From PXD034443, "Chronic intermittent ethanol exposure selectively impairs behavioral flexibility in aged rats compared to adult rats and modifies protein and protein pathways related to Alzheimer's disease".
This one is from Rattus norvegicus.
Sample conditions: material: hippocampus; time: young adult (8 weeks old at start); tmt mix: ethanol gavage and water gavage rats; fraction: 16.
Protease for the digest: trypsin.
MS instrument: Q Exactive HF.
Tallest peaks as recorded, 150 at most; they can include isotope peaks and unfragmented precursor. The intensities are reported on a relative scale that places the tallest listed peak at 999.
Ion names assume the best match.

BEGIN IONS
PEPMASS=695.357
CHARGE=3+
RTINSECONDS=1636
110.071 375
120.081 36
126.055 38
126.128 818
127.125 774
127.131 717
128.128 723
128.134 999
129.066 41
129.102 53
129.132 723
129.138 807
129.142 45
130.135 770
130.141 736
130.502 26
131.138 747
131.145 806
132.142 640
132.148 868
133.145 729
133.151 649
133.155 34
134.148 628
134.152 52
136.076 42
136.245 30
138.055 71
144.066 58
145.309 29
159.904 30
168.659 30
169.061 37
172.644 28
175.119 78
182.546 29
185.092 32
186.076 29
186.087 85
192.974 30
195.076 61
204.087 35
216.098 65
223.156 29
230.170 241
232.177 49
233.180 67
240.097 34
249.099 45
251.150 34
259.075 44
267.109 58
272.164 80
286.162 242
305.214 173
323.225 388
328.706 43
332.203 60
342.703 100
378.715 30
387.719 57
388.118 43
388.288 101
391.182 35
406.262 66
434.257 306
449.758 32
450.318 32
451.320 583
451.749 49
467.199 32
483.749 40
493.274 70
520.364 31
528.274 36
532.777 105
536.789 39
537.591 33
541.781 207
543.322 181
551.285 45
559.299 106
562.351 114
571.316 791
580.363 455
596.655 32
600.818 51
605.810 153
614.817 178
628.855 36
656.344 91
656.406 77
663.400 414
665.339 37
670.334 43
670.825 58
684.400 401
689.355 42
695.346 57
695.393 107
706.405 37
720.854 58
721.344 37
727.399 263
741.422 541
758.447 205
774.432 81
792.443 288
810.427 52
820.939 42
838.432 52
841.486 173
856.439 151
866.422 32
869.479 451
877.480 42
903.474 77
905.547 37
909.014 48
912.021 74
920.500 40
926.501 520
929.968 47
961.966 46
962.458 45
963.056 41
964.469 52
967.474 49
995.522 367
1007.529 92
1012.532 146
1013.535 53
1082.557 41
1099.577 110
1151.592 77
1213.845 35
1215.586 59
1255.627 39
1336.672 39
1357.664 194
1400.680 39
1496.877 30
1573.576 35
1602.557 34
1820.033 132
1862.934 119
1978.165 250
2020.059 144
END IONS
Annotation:
* 451.320 = y1+ +K[TMTpro]
* 580.363 = y2+ +E
* 727.399 = y3+ +M[Oxidation]
* 856.439 = y4+ +E
* 1215.586 = y8+
* 434.257 = b1+ +[TMTpro]-E
* 571.316 = b2+ +H
* 286.162 = b2++
* 684.400 = b3+ +L
* 342.703 = b3++
* 741.422 = b4+ +G
* 869.479 = b5+ +Q
* 926.501 = b6+ +G
* 614.817 = b9++ +SSQ
* 1357.664 = b10+ +E
* 562.351 = y2-H2O+
* 663.400 = y3-CH4SO+
* 792.443 = y4-CH4SO+
* 838.432 = y4-H2O+
* 920.500 = y5-CH4SO+
* 967.474 = y5-NH3+
* 483.749 = y5-H2O++
* 1007.529 = y6-CH4SO+
* 1151.592 = y8-CH4SO+
* 1336.672 = y10-CH4SO+
* 995.522 = b7-H2O+
* 1082.557 = b8-H2O+
* 541.781 = b8-H2O++
* 605.810 = b9-H2O++
* 670.334 = b10-H2O++
* 670.825 = b10-NH3++
* 406.262 = a1+
* 543.322 = a2+
* 656.406 = a3+
* 841.486 = a5+
* 689.355 = prec-H2O+++
* 186.087 = int GQ
* 216.098 = int SQ
* 223.156 = int HL-CO
* 251.150 = int HL
* 110.071 = imm. H
* 305.214 = intact tag
* 126.128 = reporter
* 127.125 = reporter
* 127.131 = reporter
* 128.128 = reporter
* 128.134 = reporter
* 129.132 = reporter
* 129.138 = reporter
* 129.142 = reporter
* 130.135 = reporter
* 130.141 = reporter
* 131.138 = reporter
* 131.145 = reporter
* 132.142 = reporter
* 132.148 = reporter
* 133.145 = reporter
* 133.151 = reporter
* 133.155 = reporter
* 134.148 = reporter
* 134.152 = reporter
Plausible peptides:
* [TMTpro]-EHLGQGSSQEM[Oxidation]EK[TMTpro], 0.99
Modifications: a TMTpro tag on the N-terminus, oxidation on M11 and a TMTpro tag on K13 | Elemental formula: C74[13C]14H144N20[15N]4O31S | Calculated monoisotopic mass: 2083.0501 Da | Intensity explained: 79% | Cleavages seen: 10 of 12 | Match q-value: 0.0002 | Protein match: Secretogranin-2 (Scg2, P10362) | Organism: Rattus norvegicus | Precursor neutral mass: 2083.049 Da | Residues whose order the peaks leave open: S7-Q9